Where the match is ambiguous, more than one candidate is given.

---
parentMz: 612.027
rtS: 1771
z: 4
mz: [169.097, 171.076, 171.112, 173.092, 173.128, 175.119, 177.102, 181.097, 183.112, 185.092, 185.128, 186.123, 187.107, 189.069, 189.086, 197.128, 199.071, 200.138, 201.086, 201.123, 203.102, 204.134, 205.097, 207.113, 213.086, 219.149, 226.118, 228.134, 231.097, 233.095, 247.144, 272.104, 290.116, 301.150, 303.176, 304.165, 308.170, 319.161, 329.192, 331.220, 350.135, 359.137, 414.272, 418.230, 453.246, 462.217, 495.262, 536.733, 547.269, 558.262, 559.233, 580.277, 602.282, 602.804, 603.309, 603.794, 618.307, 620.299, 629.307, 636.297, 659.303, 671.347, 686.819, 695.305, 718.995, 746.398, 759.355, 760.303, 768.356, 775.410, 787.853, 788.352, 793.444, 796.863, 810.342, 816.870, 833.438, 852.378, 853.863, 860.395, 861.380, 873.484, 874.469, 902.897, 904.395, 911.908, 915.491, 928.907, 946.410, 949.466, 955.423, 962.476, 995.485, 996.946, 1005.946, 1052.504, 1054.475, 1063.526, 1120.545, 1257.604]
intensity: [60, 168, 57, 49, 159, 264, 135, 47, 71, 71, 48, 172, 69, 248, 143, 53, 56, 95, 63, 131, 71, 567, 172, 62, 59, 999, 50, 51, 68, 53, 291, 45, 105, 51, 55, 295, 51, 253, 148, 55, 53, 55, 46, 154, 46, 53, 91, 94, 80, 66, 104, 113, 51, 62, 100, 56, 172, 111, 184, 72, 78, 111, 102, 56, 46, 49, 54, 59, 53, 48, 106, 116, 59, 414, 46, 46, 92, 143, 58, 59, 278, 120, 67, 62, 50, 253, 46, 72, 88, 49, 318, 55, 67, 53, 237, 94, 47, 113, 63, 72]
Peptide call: VFGMTSTEGYDH[Carbamidomethyl]TESKAEVDGK, probability 0.70
Marked peaks:
TS-H2O internal: 171.076
AE-CO internal: 173.092
FG-CO internal: 177.102
y2-H2O: 186.123
y2-NH3: 187.107
GM internal: 189.069
TS internal: 189.086
KA internal: 200.138
AE internal: 201.086
TE-CO internal: 203.102
y2: 204.134
FG internal: 205.097
TE-H2O internal: 213.086
a2: 219.149
TE internal: 231.097
MT internal: 233.095
b2: 247.144
GMT-H2O internal: 272.104
GMT internal: 290.116
y3-H2O: 301.150
b3: 304.165
y3: 319.161
EGY internal: 350.135
y4: 418.230
y5: 547.269
y6: 618.307
y11-H2O^2: 620.299
y11^2: 629.307
y12^2: 686.819
y7: 746.398
y13^2: 768.356
y14-H2O^2: 787.853
y14-NH3^2: 788.352
y14^2: 796.863
y8: 833.438
y15-H2O^2: 852.378
y15^2: 861.380
y16-H2O^2: 902.897
y16^2: 911.908
y17-H2O^2: 946.410
y17^2: 955.423
y9: 962.476
y18-H2O^2: 996.946
y18^2: 1005.946
y10: 1063.526
y11: 1257.604

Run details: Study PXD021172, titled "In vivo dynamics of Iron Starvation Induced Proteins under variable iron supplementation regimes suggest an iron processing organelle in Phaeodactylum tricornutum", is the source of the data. Material from Phaeodactylum tricornutum was analysed. Sample conditions: material: cells. Digested with trypsin. Tandem mass spectra were obtained on Q Exactive Plus.